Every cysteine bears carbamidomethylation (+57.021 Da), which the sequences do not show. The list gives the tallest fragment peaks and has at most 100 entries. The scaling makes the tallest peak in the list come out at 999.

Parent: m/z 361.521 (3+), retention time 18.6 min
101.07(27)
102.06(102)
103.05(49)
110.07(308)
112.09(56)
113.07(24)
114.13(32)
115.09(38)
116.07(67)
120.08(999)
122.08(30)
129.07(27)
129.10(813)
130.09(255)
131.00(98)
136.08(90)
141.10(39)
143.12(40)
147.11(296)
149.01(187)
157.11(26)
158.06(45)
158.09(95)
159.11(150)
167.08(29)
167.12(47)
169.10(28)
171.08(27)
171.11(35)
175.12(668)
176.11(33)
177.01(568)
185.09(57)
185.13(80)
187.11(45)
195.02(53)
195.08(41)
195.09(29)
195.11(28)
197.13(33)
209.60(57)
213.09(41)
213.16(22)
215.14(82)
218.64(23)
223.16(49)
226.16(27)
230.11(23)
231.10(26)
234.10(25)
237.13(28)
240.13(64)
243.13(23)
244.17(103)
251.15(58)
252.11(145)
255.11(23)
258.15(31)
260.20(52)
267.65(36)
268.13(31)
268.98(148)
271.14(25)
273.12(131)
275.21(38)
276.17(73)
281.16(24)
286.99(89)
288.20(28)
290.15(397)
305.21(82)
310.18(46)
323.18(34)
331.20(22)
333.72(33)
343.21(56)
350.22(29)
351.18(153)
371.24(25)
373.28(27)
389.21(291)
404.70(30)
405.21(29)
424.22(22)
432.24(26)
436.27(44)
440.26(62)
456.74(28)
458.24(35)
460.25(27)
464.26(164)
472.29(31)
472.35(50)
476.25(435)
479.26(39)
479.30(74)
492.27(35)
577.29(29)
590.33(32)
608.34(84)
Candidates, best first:
1. FKETTSVDR (high)
Formula: C46H75N13O17; Calculated mass: 1081.5404 Da; Matched intensity: 35%; Precursor neutral mass: 1081.541 Da; Residues whose order the peaks leave open: F1-K2
Peak assignments:
175.12: y1
290.15: y2
389.21: y3
195.11: y3^2+
476.25: y4
577.29: y5
276.17: b2
405.21: b3
157.11: y1-H2O
158.09: y1-NH3
273.12: y2-NH3
458.24: y4-H2O
230.11: y4-NH3^2+
102.06: imm(E)
112.09: imm(R-NH3)
120.08: imm(F)

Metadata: The sample is from Macrostomum lignano. Experimental condition: strain: DV1. The digest was prepared with trypsin. Instrument used: Q Exactive. Fragmentation used: HCD.